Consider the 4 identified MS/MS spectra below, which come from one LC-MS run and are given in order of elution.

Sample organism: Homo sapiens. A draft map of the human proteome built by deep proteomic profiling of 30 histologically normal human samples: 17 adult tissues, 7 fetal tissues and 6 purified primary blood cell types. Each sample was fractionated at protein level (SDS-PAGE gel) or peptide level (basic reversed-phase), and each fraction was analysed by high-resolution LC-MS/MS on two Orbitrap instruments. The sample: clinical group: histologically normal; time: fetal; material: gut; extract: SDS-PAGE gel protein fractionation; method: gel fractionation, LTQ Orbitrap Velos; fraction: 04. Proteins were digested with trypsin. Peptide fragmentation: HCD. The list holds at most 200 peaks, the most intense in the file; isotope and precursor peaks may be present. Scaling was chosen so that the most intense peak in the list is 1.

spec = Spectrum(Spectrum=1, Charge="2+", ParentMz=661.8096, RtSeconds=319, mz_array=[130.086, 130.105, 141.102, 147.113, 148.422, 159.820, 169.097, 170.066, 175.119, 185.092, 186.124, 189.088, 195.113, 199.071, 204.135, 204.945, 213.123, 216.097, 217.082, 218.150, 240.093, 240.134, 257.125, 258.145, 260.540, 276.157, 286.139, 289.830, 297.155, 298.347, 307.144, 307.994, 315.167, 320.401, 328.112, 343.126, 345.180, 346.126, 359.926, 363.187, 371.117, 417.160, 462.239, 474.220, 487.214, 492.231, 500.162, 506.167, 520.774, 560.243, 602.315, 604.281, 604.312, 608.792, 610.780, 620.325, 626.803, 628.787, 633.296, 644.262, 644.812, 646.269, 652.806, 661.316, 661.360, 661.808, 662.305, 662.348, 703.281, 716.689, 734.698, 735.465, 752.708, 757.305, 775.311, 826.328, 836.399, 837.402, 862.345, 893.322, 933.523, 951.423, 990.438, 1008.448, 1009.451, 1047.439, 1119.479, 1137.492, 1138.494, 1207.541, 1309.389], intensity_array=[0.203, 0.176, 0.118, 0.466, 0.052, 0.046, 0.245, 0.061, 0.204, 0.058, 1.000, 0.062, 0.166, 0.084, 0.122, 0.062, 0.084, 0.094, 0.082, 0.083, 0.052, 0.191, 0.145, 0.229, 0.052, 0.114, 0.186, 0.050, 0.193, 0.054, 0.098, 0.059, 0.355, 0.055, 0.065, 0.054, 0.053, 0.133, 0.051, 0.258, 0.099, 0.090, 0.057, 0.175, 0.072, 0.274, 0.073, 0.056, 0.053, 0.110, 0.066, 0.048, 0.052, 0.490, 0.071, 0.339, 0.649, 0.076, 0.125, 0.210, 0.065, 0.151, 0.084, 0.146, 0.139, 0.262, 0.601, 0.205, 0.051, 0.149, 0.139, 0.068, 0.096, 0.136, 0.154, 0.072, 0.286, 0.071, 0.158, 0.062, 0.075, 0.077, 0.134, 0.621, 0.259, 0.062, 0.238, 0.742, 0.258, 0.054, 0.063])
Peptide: GKEGDSEKESEK (confident, 99%)
Modified residues: none
Fragment ions:
ion	m/z
y1+	147.113
y2+	276.157
y3+	363.187
y4+	492.231
y5+	620.325
y7+	836.399
y8+	951.423
y9+	1008.448
y10+	1137.492
y11++	633.296
b2+	186.124
b3+	315.167
b5+	487.214
y1-NH3+	130.086
y2-H2O+	258.145
y3-H2O+	345.180
y4-H2O+	474.220
y5-H2O+	602.315
y9-H2O+	990.438
y10-H2O+	1119.479
y10-H2O++	560.243
b2-NH3+	169.097
b3-H2O+	297.155
prec-H2O++	652.806
prec++	661.808
SE-CO internal	189.088
SE-H2O internal	199.071
SE internal	217.082
ESE-H2O internal	328.112
ESE internal	346.126
y7+ isotope	837.402
y9+ isotope	1009.451
y10+ isotope	1138.494

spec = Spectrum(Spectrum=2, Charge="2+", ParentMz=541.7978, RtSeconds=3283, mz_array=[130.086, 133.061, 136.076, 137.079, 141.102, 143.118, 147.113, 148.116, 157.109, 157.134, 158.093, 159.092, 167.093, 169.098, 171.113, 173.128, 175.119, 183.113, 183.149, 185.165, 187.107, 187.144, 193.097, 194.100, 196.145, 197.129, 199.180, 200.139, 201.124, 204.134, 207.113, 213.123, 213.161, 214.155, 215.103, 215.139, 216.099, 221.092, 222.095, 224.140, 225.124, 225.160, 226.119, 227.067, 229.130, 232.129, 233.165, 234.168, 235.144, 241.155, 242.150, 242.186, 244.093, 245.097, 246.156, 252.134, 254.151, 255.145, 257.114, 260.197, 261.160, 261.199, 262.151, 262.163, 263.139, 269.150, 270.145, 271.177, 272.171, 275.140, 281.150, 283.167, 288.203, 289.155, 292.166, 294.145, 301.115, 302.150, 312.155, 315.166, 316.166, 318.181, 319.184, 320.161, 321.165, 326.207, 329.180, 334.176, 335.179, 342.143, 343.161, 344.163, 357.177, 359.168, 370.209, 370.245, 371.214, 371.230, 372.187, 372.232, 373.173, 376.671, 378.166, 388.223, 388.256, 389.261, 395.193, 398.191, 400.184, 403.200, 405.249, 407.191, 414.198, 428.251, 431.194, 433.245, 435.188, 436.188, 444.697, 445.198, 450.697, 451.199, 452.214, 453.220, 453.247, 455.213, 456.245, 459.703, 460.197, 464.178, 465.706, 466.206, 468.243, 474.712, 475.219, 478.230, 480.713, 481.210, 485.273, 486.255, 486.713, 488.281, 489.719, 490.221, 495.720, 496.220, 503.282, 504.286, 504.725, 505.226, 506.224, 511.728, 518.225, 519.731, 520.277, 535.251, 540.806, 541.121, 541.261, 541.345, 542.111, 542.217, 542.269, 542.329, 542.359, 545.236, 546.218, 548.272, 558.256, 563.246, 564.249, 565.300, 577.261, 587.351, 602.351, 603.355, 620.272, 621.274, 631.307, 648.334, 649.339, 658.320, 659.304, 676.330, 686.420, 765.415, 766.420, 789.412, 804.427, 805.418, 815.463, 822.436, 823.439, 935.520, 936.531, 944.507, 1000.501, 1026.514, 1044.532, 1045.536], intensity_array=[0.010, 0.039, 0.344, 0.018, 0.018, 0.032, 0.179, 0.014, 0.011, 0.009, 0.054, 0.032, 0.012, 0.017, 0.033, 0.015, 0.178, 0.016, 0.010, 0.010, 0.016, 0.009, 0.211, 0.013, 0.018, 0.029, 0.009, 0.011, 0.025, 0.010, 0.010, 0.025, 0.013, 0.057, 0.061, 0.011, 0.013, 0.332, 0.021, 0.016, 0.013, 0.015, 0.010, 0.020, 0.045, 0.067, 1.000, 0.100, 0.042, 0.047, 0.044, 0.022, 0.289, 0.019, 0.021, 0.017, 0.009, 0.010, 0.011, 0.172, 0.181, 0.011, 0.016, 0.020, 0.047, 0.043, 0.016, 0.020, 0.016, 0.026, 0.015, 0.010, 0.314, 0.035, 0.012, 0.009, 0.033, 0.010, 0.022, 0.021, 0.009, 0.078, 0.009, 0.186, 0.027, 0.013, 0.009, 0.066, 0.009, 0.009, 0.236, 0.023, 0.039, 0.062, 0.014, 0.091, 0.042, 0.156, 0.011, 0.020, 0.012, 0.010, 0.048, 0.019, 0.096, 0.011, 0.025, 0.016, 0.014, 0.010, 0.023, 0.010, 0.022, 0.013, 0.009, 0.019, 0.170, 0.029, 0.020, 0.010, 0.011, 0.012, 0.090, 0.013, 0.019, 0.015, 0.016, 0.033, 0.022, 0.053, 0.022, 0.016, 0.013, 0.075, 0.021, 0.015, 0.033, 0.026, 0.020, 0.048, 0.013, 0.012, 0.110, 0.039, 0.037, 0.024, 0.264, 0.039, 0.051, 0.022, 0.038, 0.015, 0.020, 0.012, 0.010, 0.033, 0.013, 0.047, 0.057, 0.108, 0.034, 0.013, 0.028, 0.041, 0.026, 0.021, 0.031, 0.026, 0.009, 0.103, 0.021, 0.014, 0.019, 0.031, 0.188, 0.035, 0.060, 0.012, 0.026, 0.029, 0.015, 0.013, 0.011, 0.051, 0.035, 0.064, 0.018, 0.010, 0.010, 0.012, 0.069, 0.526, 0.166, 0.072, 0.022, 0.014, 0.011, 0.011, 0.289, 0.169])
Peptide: FLGYVDQIK (confident, 99%)
Modified residues: none
Fragment ions:
ion	m/z
y1+	147.113
y2+	260.197
y3+	388.256
y4+	503.282
y5+	602.351
y6+	765.415
y7+	822.436
y8+	935.520
b2+	261.160
b3+	318.181
y1-NH3+	130.086
y2-H2O+	242.186
y3-H2O+	370.245
y3-NH3+	371.230
y4-H2O+	485.273
y4-NH3+	486.255
y7-H2O+	804.427
a2+	233.165
LG-CO internal	143.118
LG internal	171.113
VD-CO internal	187.107
GY-CO internal	193.097
QI-CO internal	214.155
VD internal	215.103
DQ-CO internal	216.099
GY internal	221.092
YV-CO internal	235.144
QI internal	242.150
DQ internal	244.093
YV internal	263.139
GYV internal	320.161
LGY internal	334.176
VDQ internal	343.161
DQI internal	357.177
YVD internal	378.166
LGYV internal	433.245
GYVD internal	435.188
VDQI internal	456.245
YVDQ internal	506.224
Imm-Y	136.076
Imm-Y isotope	137.079
y1+ isotope	148.116
GY-CO internal isotope	194.100
GY internal isotope	222.095
a2+ isotope	234.168
DQ internal isotope	245.097
y2+ isotope	261.199
b2+ isotope	262.163
b3+ isotope	319.184
GYV internal isotope	321.165
LGY internal isotope	335.179
VDQ internal isotope	344.163
y3-NH3+ isotope	372.232
y3+ isotope	389.261
GYVD internal isotope	436.188
y4+ isotope	504.286
y5+ isotope	603.355
y6+ isotope	766.420
y7+ isotope	823.439
y8+ isotope	936.531

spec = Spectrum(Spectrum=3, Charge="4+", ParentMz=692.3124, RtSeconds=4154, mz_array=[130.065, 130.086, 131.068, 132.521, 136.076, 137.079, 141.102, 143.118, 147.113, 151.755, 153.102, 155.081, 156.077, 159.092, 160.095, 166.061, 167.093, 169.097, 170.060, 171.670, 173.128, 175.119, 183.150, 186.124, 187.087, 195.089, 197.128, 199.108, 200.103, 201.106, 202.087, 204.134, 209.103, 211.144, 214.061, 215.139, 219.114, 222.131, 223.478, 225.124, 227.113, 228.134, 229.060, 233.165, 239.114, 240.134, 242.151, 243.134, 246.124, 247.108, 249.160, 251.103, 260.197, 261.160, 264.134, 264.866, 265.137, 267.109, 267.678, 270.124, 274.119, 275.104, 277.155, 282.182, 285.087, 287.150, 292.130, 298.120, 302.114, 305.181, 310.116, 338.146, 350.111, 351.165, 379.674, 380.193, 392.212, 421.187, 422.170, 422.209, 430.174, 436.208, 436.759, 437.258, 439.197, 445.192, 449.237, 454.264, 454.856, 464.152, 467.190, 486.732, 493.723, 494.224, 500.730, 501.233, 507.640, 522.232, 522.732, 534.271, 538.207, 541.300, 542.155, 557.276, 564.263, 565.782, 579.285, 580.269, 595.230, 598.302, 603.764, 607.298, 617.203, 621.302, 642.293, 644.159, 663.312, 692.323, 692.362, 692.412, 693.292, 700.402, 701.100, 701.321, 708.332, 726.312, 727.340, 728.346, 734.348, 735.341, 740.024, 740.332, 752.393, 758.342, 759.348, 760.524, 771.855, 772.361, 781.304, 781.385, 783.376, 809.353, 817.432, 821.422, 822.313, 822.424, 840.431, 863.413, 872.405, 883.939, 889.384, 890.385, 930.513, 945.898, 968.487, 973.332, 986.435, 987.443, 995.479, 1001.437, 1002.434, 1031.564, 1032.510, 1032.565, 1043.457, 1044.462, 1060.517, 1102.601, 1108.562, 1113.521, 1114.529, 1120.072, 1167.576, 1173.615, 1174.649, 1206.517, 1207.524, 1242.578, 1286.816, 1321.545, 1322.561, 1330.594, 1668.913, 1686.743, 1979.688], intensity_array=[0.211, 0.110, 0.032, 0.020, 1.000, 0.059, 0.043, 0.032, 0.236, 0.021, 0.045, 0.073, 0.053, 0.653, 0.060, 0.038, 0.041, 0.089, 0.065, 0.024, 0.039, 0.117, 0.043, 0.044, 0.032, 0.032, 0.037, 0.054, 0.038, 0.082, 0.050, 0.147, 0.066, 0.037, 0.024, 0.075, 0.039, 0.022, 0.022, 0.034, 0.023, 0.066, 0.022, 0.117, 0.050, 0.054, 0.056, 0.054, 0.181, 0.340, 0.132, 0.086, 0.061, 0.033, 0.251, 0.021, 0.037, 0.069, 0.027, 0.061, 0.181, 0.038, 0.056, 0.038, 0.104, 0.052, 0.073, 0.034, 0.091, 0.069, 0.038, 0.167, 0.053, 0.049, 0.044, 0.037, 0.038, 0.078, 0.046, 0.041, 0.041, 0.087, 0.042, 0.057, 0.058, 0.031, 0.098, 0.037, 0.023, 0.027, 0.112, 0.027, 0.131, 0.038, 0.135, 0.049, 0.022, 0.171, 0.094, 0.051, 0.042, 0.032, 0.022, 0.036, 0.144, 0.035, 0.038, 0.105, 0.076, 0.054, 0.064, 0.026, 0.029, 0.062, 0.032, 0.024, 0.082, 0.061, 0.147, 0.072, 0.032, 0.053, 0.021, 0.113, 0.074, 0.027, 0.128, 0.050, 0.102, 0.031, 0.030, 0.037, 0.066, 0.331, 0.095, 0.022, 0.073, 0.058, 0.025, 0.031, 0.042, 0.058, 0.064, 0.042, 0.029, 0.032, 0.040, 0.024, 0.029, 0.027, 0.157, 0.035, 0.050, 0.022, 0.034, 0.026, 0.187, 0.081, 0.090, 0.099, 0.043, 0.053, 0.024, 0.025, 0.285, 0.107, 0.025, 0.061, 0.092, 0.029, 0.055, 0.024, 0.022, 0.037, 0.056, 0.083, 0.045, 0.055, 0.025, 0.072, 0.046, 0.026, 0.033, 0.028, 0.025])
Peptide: QYFIEAHEIQWDYGPMGHDGSTGK (confident, 99%)
Modified residues: none
Fragment ions:
ion	m/z
y1+	147.113
y2+	204.134
y3+	305.181
y4+	392.212
y5+	449.237
y5++	225.124
y6+	564.263
y7+	701.321
y7++	351.165
y8+	758.342
y8++	379.674
y9+	889.384
y9++	445.192
y10+	986.435
y10++	493.723
y11+	1043.457
y11++	522.232
y12+	1206.517
y12++	603.764
y13+	1321.545
b2+	292.130
b3+	439.197
y1-NH3+	130.086
y2-H2O+	186.124
y8-H2O+	740.332
b2-H2O+	274.119
b2-NH3+	275.104
b3-H2O+	421.187
b3-NH3+	422.170
b4-H2O+	534.271
b5-H2O+	663.312
b6-H2O+	734.348
b6-NH3+	735.341
b7-H2O++	436.208
b8-NH3+	1001.437
b8-H2O++	500.730
b9-NH3+	1114.529
b9-H2O++	557.276
b10-NH3+	1242.578
b10-H2O++	621.302
b12-H2O++	771.855
a2+	264.134
GP internal	155.081
GH-CO internal	167.093
GH internal	195.089
AH internal	209.103
IE-CO internal	215.139
FI-CO internal	233.165
HE-CO internal	239.114
IQ internal	242.151
IE internal	243.134
FI internal	261.160
HE internal	267.109
WD internal	302.114
GHD internal	310.116
EAH internal	338.146
HEI internal	380.193
QWD internal	430.174
EAHE internal	467.190
PMGHD internal	538.207
PMGHDG internal	595.230
Imm-Y	136.076
Imm-W	159.092
Imm-Y isotope	137.079
Imm-W isotope	160.095
a2+ isotope	265.137
y10++ isotope	494.224
b8-H2O++ isotope	501.233
y11++ isotope	522.732
y8+ isotope	759.348
b12-H2O++ isotope	772.361
y9+ isotope	890.385
y10+ isotope	987.443
b8-NH3+ isotope	1002.434
y11+ isotope	1044.462
y12+ isotope	1207.524

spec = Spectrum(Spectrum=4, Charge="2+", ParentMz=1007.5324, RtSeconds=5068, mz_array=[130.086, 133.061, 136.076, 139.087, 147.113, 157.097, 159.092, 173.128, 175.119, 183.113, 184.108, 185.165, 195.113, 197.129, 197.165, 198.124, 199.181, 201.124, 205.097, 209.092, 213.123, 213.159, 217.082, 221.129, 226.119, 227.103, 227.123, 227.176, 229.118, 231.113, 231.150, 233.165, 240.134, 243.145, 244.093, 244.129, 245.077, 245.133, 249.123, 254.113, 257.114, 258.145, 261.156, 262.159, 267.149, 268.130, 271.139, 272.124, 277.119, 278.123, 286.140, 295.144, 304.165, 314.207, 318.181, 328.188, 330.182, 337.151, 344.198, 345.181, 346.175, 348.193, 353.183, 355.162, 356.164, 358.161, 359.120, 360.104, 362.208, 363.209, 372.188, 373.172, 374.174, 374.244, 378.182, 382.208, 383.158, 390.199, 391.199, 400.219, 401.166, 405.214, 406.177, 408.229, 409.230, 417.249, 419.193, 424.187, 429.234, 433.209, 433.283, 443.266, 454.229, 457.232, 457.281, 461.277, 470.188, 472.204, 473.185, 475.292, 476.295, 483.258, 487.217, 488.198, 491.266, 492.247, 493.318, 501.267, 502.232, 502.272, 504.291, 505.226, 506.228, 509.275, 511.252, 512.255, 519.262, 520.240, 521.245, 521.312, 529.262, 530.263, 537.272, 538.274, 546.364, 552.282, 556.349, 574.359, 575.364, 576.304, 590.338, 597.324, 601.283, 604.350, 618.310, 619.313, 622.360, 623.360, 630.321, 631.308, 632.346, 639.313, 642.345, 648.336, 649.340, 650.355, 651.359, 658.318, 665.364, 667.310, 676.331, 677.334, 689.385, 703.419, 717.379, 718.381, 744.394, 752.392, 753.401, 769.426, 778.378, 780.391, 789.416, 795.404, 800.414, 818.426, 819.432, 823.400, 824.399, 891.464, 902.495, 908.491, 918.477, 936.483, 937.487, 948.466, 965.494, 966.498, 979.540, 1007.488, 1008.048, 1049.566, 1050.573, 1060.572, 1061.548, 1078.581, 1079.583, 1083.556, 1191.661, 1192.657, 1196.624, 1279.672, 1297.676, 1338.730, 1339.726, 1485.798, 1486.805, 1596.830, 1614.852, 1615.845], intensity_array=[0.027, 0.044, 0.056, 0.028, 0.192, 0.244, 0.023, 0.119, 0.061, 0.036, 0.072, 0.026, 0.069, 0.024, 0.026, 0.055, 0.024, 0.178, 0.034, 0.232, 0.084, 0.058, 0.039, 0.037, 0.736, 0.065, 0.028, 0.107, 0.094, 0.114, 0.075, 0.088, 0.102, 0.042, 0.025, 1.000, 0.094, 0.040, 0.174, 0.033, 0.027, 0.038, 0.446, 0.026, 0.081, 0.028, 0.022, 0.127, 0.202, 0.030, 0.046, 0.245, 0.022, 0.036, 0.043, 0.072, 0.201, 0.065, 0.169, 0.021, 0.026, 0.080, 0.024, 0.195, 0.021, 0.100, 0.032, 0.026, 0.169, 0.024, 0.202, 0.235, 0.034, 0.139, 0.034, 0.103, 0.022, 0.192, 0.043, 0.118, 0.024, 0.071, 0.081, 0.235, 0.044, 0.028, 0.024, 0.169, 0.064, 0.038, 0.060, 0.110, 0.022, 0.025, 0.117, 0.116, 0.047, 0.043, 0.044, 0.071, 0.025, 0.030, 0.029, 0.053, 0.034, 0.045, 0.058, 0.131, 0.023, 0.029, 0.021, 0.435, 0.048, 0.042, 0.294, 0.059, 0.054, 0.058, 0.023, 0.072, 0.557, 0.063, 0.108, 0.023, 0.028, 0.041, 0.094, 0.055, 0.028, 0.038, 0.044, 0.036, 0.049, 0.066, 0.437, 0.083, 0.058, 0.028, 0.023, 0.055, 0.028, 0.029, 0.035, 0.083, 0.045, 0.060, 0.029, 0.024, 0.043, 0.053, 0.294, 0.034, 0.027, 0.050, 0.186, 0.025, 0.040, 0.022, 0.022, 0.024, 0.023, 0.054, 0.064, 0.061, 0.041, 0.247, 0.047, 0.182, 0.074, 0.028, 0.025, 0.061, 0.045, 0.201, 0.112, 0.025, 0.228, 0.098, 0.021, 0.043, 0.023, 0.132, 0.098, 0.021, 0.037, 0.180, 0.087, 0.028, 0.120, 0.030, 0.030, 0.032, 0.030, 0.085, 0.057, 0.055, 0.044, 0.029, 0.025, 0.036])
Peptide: GVDKEFFLLFTVLDENK (confident, 99%)
Modified residues: none
Fragment ions:
ion	m/z
y1+	147.113
y2+	261.156
y3+	390.199
y4+	505.226
y5+	618.310
y6+	717.379
y7+	818.426
y8+	965.494
y9+	1078.581
y10+	1191.661
y11+	1338.730
y12+	1485.798
y13+	1614.852
b2+	157.097
b3+	272.124
b4+	400.219
b5+	529.262
b6+	676.331
b7+	823.400
b8+	936.483
b9+	1049.566
b11+	1297.676
y1-NH3+	130.086
y2-H2O+	243.145
y3-H2O+	372.188
y3-NH3+	373.172
y4-H2O+	487.217
y4-NH3+	488.198
y5-NH3+	601.283
y7-H2O+	800.414
y8-NH3+	948.466
y9-H2O+	1060.572
y9-NH3+	1061.548
y13-H2O+	1596.830
b2-H2O+	139.087
b3-H2O+	254.113
b4-H2O+	382.208
b5-H2O+	511.252
b6-H2O+	658.318
b8-H2O+	918.477
b11-H2O+	1279.672
a3+	244.129
a5+	501.267
a6+	648.336
a7+	795.404
a8+	908.491
TV-CO internal	173.128
TV-H2O internal	183.113
VL-CO internal	185.165
LL-CO internal	199.181
TV internal	201.124
VL internal	213.159
DE-CO internal	217.082
FT-CO internal	221.129
LL internal	227.176
LD internal	229.118
FT-H2O internal	231.113
KE-H2O internal	240.134
EN internal	244.093
DE internal	245.077
FT internal	249.123
KE internal	258.145
FF-CO internal	267.149
EF internal	277.119
FF internal	295.144
TVL internal	314.207
VLD internal	328.188
FTV-H2O internal	330.182
LFT-H2O internal	344.198
FTV internal	348.193
LDE internal	358.161
DEN internal	359.120
LFT internal	362.208
FLL internal	374.244
KEF internal	405.214
EFF-H2O internal	406.177
FFL internal	408.229
EFF internal	424.187
TVLD internal	429.234
VLDE internal	457.232
LFTV internal	461.277
LDEN internal	472.204
LLFT internal	475.292
DKEF internal	520.240
FFLL internal	521.312
EFFL internal	537.272
KEFF internal	552.282
a3+ isotope	245.133
y2+ isotope	262.159
EF internal isotope	278.123
LFT internal isotope	363.209
y3-NH3+ isotope	374.174
y3+ isotope	391.199
FFL internal isotope	409.230
LLFT internal isotope	476.295
a5+ isotope	502.272
y4+ isotope	506.228
b5-H2O+ isotope	512.255
DKEF internal isotope	521.245
b5+ isotope	530.263
EFFL internal isotope	538.274
y5+ isotope	619.313
a6+ isotope	649.340
b6+ isotope	677.334
y6+ isotope	718.381
y7+ isotope	819.432
b7+ isotope	824.399
b8+ isotope	937.487
y8+ isotope	966.498
b9+ isotope	1050.573
y9+ isotope	1079.583
y10+ isotope	1192.657
y11+ isotope	1339.726
y12+ isotope	1486.805
y13+ isotope	1615.845